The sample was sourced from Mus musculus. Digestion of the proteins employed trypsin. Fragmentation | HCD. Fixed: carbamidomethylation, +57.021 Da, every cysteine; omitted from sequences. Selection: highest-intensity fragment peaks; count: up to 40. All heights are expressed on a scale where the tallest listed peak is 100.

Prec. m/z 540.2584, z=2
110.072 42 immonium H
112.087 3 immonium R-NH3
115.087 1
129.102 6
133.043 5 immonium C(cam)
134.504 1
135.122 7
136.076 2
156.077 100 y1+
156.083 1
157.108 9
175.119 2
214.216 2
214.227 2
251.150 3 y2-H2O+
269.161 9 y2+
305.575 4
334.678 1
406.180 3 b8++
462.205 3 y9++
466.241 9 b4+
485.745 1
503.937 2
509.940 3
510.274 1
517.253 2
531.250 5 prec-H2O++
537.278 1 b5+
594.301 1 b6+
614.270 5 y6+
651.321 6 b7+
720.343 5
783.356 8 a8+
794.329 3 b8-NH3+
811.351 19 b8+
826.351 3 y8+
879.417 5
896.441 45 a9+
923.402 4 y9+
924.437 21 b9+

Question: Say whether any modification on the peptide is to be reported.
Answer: None to report.

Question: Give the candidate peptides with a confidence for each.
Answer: {"RPPDAGGCLH": "very high"}

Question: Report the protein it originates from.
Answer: Fibrinogen beta chain (Fgb, Q8K0E8), residues 78 to 87.

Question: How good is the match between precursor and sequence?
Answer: The calculated m/z is 540.2562, so the error is +4.1 ppm.

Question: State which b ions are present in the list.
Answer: b4, b5, b6, b7, b8 and b9.